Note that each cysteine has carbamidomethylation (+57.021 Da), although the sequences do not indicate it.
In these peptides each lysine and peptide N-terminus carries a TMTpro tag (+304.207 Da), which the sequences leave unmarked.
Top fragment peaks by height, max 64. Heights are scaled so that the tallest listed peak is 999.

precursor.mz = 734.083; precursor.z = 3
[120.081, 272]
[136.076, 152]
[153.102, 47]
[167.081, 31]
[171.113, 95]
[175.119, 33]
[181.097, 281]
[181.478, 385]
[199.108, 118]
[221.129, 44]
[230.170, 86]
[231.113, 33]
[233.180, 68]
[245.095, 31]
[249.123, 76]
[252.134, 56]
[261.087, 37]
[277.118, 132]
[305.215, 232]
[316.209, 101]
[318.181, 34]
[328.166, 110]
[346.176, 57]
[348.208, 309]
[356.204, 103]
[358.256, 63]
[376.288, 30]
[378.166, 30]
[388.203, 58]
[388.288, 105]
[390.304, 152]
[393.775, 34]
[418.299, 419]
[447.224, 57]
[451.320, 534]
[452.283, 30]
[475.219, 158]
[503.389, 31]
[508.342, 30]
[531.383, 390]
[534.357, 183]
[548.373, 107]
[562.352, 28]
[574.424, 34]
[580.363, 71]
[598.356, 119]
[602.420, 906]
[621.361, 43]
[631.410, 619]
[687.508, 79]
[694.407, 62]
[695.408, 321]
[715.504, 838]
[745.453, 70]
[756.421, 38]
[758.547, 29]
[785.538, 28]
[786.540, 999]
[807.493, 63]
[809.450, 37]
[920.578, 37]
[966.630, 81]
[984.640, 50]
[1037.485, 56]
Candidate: ILALAPTFEMNPM(+15.99)K
Certainty: 99%
Other contenders: none in contention
Calculated mass: 2199.2293 Da
Share of listed intensity explained: 80%
Backbone bonds with an ion: 10 of 13
Neutral mass: 2199.227 Da
Order not shown by the fragments: P6-T7, F8-M10
Peak labels: imm(F) = 120.081 | int(PT-CO) = 171.113 | int(PT-H2O) = 181.097 | int(PT) = 199.108 | int(TF-CO) = 221.129 | int(TF-H2O) = 231.113 | int(PM(+15.99)) = 245.095 | int(TF) = 249.123 | int(FE) = 277.118 | cleaved tag = 305.215 | y3-CH4SO++ = 316.209 | int(PTF-H2O) = 328.166 | int(PTF) = 346.176 | y3++ = 348.208 | int(TFE) = 378.166 | a1+ = 390.304 | b1+ = 418.299 | y1+ = 451.320 | int(PTFE) = 475.219 | a2+ = 503.389 | b2+ = 531.383 | y2-CH4SO+ = 534.357 | a3+ = 574.424 | y2+ = 598.356 | b3+ = 602.420 | y3-CH4SO+ = 631.410 | a4+ = 687.508 | y3+ = 695.408 | b4+ = 715.504 | y4-CH4SO+ = 745.453 | a5+ = 758.547 | b5+ = 786.540 | y4+ = 809.450 | b7-H2O+ = 966.630 | b7+ = 984.640

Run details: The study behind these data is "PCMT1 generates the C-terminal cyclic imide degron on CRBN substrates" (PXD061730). The study's record names Homo sapiens and Mus musculus. Experimental condition: run type: fraction series; material: hippocampus; tmt channels: wild type and Crbn knockout mice (4 each); fraction: 10. Cleavage enzyme: trypsin. Precursors were fragmented using HCD; instrument: Orbitrap Eclipse.